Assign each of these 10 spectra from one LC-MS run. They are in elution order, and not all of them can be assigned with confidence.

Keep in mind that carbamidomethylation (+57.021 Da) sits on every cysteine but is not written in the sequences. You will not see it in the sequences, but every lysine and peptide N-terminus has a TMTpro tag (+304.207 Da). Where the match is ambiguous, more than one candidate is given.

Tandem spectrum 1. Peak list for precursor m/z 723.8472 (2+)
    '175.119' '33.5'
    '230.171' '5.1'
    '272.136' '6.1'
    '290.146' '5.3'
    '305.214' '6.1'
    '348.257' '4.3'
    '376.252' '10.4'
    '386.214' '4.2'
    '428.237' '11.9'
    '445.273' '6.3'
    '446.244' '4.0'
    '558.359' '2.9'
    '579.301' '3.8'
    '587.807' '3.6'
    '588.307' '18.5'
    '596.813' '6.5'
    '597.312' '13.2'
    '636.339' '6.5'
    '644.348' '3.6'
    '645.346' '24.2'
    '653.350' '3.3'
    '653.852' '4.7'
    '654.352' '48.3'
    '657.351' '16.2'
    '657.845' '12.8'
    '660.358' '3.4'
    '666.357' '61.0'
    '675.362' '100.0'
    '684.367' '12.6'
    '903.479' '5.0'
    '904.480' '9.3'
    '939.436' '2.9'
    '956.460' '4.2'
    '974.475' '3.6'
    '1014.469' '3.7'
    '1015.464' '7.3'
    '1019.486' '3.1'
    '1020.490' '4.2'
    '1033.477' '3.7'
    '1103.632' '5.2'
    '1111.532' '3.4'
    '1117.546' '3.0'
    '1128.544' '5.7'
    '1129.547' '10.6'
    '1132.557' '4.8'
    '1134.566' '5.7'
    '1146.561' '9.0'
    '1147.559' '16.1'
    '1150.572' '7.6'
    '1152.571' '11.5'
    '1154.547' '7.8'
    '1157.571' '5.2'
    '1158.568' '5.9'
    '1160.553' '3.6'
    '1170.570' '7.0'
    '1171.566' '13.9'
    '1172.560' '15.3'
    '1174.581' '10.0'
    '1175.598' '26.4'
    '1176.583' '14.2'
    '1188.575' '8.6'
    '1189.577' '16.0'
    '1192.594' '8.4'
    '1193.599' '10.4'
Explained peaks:
175.119  y1
272.136  y2-H2O
290.146  y2
305.214  tag ion
348.257  a1
376.252  b1
428.237  y3-H2O
445.273  b2-H3PO4
446.244  y3
558.359  b3-H3PO4
587.807  b8-H3PO4(2+)
903.479  b6-H3PO4
Top hit: AS(+79.97)LTEDRDR, probability 0.45 or ASLT(+79.97)EDRDR, probability 0.05
These differ only in where the modification sits.

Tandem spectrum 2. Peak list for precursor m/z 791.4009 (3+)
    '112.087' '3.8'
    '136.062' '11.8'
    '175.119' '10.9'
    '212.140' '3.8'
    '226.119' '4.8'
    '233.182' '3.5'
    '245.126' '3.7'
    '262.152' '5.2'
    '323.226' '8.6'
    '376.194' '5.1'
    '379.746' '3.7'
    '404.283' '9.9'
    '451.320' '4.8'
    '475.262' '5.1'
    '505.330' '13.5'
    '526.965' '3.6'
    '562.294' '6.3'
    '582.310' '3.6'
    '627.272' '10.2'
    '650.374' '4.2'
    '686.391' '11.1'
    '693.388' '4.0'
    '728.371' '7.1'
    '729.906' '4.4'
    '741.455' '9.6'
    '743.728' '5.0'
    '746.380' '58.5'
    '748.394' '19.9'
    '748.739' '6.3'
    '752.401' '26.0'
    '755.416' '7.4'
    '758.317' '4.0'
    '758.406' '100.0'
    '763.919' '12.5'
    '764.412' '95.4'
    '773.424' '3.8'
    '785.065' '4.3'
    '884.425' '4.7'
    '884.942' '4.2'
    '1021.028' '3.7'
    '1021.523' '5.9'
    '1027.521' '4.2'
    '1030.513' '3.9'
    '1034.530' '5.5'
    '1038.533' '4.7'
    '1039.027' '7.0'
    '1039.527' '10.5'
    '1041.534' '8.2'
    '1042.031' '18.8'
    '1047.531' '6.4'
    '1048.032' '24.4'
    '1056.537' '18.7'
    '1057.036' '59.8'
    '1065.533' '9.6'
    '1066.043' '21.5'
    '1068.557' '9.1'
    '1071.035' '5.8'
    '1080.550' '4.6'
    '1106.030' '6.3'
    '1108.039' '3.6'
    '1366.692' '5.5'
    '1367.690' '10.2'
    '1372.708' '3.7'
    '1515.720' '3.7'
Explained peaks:
112.087  imm. R-NH3
175.119  y1
245.126  y2-NH3
262.152  y2
376.194  y3
379.746  b4(2+)
404.283  b1
475.262  y4
505.330  b2
562.294  y5
650.374  b9(2+)
728.371  y7-H2O
741.455  b4-NH3
746.380  y7
763.919  b12-H3PO4(2+)
Top hit: VTPRPQQTSASS(+79.97)PSSVNSR at M+2, probability 0.90 or VTPRPQQTSAS(+79.97)SPSSVNSR at M+2, probability 0.05
These differ only in where the modification sits.
Intensity explained: 20%

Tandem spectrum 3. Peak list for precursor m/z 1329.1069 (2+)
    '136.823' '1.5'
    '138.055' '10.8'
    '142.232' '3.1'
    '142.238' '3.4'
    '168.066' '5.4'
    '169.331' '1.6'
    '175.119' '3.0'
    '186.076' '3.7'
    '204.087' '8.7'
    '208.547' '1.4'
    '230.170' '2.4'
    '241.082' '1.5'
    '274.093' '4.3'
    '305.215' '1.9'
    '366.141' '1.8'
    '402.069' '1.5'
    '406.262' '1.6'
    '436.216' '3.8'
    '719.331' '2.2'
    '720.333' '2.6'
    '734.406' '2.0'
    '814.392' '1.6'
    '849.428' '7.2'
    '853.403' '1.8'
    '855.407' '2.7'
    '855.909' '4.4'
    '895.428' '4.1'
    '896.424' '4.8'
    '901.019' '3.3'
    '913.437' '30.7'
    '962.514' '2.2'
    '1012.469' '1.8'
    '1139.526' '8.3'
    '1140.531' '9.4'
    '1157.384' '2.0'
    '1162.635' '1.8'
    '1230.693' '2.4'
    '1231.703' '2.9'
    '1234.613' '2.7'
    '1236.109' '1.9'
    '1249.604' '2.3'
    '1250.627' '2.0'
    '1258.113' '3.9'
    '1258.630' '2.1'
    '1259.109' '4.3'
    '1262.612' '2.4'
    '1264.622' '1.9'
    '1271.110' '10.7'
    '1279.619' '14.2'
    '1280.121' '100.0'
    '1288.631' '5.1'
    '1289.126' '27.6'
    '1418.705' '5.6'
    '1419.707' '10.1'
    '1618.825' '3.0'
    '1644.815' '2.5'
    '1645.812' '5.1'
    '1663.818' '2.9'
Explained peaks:
175.119  y1
305.215  tag ion
406.262  b1
436.216  y4
719.331  y7
720.333  y7 M+1
734.406  b4
849.428  b5
895.428  y9-H2O
896.424  y9-H2O M+1
913.437  y9
962.514  b6
1139.526  y11
1140.531  y11 M+1
1418.705  b10-H3PO4
1419.707  b10-H3PO4 M+1
1644.815  b12-H3PO4
1645.812  b12-H3PO4 M+1
Top hit: TEAQDLCRAS(+79.97)PEPPGPESSSR at M+2, probability 0.90
Intensity explained: 29%

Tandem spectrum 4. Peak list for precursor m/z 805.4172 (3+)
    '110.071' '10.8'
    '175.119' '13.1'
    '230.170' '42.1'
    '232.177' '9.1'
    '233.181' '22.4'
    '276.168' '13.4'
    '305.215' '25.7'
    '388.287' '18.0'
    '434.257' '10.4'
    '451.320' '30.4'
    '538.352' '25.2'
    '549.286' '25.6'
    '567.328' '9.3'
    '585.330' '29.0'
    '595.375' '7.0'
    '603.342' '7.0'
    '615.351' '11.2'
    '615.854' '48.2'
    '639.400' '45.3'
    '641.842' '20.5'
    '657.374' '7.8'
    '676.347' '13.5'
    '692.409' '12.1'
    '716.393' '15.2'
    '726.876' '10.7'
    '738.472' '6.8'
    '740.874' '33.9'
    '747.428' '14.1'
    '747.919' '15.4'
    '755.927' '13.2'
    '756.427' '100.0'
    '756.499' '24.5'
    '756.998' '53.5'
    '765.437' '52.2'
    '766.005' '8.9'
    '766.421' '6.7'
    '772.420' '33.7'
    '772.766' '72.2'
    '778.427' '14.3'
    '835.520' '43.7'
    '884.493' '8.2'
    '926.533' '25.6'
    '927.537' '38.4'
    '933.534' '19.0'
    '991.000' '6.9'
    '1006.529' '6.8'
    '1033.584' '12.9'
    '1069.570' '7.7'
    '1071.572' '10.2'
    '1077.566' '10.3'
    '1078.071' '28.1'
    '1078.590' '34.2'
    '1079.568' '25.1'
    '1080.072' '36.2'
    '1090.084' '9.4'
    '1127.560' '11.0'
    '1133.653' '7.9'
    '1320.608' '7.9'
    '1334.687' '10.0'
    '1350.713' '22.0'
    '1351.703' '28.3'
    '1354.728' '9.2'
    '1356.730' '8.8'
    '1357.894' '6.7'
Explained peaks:
305.215  tag ion
434.257  b1
451.320  y1
538.352  y2
549.286  b2
639.400  y3
641.842  b6(2+)
676.347  b7-H3PO4(2+)
738.472  y4
740.874  b8-H3PO4(2+)
772.420  precursor-H3PO4(3+)
835.520  y5
1033.584  y7-H3PO4
1334.687  y10-H3PO4
1351.703  b7-H3PO4
Top hit: EDKGEDS(+79.97)EPVTSK at M+1, probability 0.80

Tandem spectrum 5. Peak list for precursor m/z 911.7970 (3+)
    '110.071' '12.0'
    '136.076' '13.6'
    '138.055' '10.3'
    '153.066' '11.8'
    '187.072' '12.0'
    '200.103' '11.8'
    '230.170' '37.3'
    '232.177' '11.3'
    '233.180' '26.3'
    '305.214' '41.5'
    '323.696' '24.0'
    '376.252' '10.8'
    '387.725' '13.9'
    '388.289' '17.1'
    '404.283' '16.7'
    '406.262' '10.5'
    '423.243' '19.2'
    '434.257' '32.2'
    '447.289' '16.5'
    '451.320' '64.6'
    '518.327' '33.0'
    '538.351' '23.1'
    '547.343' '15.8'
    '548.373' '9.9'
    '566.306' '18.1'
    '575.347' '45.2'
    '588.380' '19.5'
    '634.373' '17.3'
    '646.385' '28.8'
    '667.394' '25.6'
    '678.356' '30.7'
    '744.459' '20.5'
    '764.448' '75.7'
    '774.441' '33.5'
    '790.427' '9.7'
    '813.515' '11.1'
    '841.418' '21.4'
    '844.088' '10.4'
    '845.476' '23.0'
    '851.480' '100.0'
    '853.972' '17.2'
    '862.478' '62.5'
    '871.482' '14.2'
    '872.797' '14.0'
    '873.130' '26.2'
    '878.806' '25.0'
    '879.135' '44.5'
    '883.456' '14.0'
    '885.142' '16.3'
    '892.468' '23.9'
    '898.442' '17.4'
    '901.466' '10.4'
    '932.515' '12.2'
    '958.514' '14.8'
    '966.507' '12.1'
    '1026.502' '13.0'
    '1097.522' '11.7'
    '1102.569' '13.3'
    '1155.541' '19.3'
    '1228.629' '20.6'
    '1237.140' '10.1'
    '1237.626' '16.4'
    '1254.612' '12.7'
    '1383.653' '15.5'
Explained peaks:
305.214  tag ion
406.262  a1
434.257  b1
451.320  y1
547.343  b2
634.373  b3
667.394  y3
790.427  b5-H3PO4
851.480  y5
878.806  precursor-H3PO4(3+)
879.135  precursor-H3PO4(3+) M+1
892.468  b11-H3PO4(2+)
966.507  y6
Top hit: ELSS(+79.97)STEESKDPSSEK at M+1, probability 0.50 or ELSSS(+79.97)TEESKDPSSEK at M+1, probability 0.30 or ELSSST(+79.97)EESKDPSSEK at M+1, probability 0.05
These differ only in where the modification sits.

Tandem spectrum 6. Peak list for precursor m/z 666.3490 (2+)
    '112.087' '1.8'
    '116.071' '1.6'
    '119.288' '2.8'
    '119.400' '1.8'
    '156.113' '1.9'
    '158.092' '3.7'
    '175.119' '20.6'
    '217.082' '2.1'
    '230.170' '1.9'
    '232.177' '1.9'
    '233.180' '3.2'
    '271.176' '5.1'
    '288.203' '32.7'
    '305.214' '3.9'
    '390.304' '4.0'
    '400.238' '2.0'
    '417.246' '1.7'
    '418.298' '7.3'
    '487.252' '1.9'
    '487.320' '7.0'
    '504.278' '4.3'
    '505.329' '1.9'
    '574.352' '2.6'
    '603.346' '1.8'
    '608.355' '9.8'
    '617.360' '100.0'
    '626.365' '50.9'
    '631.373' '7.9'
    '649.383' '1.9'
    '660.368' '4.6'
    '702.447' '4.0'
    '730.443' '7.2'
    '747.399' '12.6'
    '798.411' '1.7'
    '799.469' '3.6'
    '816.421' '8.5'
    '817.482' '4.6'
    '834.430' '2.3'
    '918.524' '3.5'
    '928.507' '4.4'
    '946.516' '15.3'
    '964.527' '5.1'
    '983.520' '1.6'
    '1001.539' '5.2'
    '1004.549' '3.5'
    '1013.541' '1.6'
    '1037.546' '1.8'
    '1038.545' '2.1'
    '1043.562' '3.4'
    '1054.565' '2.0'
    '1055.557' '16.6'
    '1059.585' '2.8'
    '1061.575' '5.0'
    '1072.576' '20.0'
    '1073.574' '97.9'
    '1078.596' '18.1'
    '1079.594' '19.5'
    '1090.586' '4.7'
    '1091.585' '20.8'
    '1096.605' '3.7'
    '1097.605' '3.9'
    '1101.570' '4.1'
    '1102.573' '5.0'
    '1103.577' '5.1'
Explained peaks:
112.087  imm. R-NH3
158.092  y1-NH3
175.119  y1
217.082  int. SE
271.176  y2-NH3
288.203  y2
305.214  tag ion
390.304  a1
417.246  y3
418.298  b1
487.252  y4-NH3
487.320  b2-H3PO4
504.278  y4
574.352  b3-H3PO4
603.346  y5
617.360  precursor-H3PO4(2+)
631.373  b4-H3PO4
660.368  y6
730.443  b5-H3PO4
747.399  y7
816.421  y8-H3PO4
946.516  b7-H3PO4
Top hit: LS(+79.97)SGVSEIR, probability 0.85 or LSS(+79.97)GVSEIR, probability 0.10
These differ only in where the modification sits.
Intensity explained: 42%

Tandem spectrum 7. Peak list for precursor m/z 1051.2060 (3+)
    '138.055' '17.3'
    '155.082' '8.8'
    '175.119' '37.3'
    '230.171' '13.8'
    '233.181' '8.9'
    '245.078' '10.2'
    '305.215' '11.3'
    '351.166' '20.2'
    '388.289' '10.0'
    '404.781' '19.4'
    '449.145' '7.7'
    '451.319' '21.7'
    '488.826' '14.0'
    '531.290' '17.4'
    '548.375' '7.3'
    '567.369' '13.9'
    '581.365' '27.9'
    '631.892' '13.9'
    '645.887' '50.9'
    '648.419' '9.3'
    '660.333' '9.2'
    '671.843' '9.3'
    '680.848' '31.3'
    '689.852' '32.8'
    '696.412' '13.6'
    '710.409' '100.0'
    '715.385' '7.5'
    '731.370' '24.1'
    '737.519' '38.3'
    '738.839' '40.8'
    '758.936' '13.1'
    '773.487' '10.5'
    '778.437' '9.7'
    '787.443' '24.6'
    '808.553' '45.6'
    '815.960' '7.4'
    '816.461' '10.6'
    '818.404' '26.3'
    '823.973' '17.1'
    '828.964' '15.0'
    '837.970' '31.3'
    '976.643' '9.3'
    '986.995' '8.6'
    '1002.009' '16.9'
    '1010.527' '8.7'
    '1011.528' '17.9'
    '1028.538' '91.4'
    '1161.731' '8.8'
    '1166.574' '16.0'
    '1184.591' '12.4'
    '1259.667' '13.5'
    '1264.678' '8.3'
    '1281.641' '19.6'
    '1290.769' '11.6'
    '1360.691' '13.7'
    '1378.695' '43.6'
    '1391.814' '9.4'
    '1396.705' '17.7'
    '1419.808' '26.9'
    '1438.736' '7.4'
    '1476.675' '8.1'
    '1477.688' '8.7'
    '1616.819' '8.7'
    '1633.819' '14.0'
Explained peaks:
155.082  int. PG
175.119  y1
305.215  tag ion
404.781  b2(2+)
449.145  int. PPSS(+79.97)
488.826  b4(2+)
531.290  y4
581.365  b6(2+)
645.887  b7(2+)
660.333  y5
689.852  y13-H3PO4(2+)
710.409  b8(2+)
731.370  y6
737.519  b1
738.839  y13(2+)
758.936  b9(2+)
778.437  b10-H2O(2+)
787.443  b10(2+)
808.553  b2
818.404  y7
828.964  b11-H2O(2+)
837.970  b11(2+)
976.643  b4
1010.527  y9-H2O
1011.528  y9-H2O M+1
1028.538  y9
1161.731  b6
1184.591  y11-H3PO4
1281.641  y12-H3PO4
1290.769  b7
1378.695  y13-H3PO4
1391.814  a8
1419.808  b8
1476.675  y13
1477.688  y13 M+1
1633.819  y16-H3PO4
Top hit: KAPAGQEEPGTPPSS(+79.97)PLSAEQLDR at M+1, probability 0.90 or KAPAGQEEPGTPPS(+79.97)SPLSAEQLDR at M+1, probability 0.10
These differ only in where the modification sits.
Intensity explained: 71%

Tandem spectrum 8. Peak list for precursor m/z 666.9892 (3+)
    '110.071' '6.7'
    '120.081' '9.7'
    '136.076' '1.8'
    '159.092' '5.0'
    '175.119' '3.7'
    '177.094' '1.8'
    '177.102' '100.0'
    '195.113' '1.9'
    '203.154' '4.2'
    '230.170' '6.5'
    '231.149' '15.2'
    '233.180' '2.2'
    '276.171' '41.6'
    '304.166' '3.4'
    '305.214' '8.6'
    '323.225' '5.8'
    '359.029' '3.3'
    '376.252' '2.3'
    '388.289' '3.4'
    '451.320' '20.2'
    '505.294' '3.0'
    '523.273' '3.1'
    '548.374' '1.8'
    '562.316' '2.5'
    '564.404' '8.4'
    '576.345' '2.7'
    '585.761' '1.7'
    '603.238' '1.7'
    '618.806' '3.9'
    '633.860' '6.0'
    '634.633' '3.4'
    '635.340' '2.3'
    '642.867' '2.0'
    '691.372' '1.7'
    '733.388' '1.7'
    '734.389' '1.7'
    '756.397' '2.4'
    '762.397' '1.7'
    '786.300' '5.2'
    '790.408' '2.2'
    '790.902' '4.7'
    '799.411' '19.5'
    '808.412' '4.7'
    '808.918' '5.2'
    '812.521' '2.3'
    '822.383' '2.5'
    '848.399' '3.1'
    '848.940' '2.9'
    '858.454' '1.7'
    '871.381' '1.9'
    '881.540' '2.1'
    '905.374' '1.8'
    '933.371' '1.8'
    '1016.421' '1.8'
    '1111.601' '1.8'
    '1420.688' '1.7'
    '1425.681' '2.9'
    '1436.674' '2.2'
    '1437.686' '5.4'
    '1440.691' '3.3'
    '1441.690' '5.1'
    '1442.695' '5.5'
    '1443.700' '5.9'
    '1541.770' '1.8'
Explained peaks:
110.071  imm. H
175.119  y1
304.166  y2
305.214  tag ion
562.316  b3
762.397  b5
905.374  y7-NH3
1440.691  b12-H3PO4
1441.690  b12-H3PO4 M+1
1442.695  b12-H3PO4 M+2
1443.700  b12-H3PO4 M+3
Top hit: GAEAEARSS(+79.97)THGRER at M+1, probability 0.25 or GAEAEARS(+79.97)STHGRER at M+1, probability 0.25 or GAEAEARSST(+79.97)HGRER at M+1, probability 0.15
These differ only in where the modification sits.

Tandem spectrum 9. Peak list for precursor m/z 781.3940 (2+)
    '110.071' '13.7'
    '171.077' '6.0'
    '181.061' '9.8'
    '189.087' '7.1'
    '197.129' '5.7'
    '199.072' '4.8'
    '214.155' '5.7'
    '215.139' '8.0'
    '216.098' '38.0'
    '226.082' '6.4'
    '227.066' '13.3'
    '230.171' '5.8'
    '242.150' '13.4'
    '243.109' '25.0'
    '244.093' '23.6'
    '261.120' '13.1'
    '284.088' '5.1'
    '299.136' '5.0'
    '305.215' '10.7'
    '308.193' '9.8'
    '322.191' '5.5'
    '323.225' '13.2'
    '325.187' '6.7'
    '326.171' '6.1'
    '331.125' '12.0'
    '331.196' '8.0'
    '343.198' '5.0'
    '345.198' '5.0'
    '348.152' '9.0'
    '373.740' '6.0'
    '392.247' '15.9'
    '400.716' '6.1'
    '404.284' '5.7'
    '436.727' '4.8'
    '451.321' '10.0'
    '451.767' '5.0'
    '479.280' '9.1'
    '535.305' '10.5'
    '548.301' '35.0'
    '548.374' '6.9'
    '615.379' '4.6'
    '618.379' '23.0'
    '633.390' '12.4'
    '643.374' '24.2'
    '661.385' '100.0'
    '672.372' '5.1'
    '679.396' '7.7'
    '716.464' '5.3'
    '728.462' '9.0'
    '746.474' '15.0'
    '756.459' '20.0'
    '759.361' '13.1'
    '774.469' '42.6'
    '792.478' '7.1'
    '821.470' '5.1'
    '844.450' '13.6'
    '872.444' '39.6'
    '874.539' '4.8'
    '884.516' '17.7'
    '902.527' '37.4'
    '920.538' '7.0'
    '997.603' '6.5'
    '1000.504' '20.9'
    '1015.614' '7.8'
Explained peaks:
171.077  int. TS-H2O
189.087  int. TS
197.129  int. LT-H2O
214.155  int. IQ-CO
215.139  int. LT
216.098  int. SQ
242.150  int. IQ
243.109  y2-H2O
244.093  y2-NH3
261.120  y2
305.215  tag ion
325.187  int. QLT-H2O
331.125  y3-NH3
343.198  int. QLT
348.152  y3
392.247  b1
479.280  b2
548.301  b3-H3PO4
661.385  b4-H3PO4
759.361  b4
774.469  b5-H3PO4
844.450  a5
872.444  b5
902.527  b6-H3PO4
1000.504  b6
1015.614  b7-H3PO4
Top hit: SSS(+79.97)LIQLTSQN, probability 0.95
Intensity explained: 61%

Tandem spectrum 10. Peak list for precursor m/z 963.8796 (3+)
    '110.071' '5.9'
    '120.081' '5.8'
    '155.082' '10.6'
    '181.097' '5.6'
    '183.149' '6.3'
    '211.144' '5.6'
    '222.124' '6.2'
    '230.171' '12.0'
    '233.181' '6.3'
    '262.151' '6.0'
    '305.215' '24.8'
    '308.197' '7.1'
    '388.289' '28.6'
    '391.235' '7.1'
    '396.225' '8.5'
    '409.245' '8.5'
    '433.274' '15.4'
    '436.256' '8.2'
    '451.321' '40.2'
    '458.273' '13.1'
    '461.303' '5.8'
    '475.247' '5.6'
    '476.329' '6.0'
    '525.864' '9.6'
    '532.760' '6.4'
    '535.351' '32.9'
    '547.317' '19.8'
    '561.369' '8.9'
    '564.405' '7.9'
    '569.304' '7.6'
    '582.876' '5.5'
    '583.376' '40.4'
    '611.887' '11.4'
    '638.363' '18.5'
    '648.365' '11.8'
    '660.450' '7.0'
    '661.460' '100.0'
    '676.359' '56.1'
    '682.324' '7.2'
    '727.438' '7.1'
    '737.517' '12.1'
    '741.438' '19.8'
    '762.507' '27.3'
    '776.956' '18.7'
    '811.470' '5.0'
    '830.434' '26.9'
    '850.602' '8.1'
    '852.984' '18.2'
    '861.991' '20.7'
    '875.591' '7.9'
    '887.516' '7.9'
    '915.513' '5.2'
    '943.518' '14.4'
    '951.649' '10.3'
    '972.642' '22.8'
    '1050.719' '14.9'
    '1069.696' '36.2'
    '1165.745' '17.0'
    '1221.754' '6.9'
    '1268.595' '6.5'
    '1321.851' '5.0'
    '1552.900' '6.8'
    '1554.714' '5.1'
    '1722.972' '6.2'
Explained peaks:
183.149  int. PL-CO
211.144  int. PL
305.215  tag ion
308.197  int. PPL
409.245  int. TPPL
451.321  y1
476.329  b3(2+)
525.864  b4(2+)
535.351  y7(2+)
564.405  y2
583.376  b5(2+)
611.887  b6(2+)
661.460  y3
737.517  b1
741.438  b8(2+)
762.507  y4
776.956  b9(2+)
811.470  b10-H3PO4(2+)
850.602  b2
861.991  b11-H3PO4(2+)
875.591  y5
951.649  b3
972.642  y6
1050.719  b4
1069.696  y7
1165.745  b5
1552.900  b9
1722.972  b11-H3PO4
Top hit: KLTVN(+0.98)GVCAS(+79.97)TPPLTPIK, probability 0.90
Intensity explained: 57%

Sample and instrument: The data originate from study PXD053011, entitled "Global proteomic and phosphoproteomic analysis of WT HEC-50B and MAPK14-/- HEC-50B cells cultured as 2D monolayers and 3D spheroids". Origin (species): Homo sapiens. Sample details: strain: HEC-50B; material: cells; time: 12 days culture; extract: phosphopeptides (Fe-NTA enrichment); mixed conditions: wild type and MAPK14 knockout, 2D monolayer and 3D spheroid; fraction: 3. Digestion: trypsin. The spectra come from Orbitrap Exploris 480, and fragmentation was by HCD.